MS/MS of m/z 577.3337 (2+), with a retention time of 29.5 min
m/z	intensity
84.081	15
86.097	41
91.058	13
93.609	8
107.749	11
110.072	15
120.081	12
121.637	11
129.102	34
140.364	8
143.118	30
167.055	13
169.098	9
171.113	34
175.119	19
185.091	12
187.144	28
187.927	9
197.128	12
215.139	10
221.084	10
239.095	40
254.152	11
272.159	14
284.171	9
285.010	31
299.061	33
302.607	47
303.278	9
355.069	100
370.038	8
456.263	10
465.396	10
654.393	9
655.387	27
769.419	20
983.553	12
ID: AVTLDGTVIHK
Match probability: 99%
Other contenders: -
Modifications: none
Elemental formula: C51H88N14O16
Theoretical neutral mass: 1152.6503 Da
Precursor error: +2.2 ppm
Cleavages seen: 5 of 10
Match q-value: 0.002
Order not shown by the fragments: A1-V2, G6-I9, H10-K11
Assignments: 84.08 = immonium K-NH3, 86.10 = immonium L/I, 110.07 = immonium H, 129.10 = y1-H2O, 143.12 = a2, 171.11 = b2, 254.15 = b3-H2O, 272.16 = b3, 284.17 = y2, 654.39 = y6, 769.42 = y7, 983.55 = y9

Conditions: Origin (species): Aspergillus brasiliensis CBS 101740. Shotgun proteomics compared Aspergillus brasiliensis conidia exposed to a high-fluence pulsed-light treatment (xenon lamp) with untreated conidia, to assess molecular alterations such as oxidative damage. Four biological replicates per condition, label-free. Sample details: strain: CBS 101740; material: conidia; treatment: untreated control; dose: 0 J/cm2. Proteins were subjected to digestion with trypsin. Spectrometer: Q Exactive HF.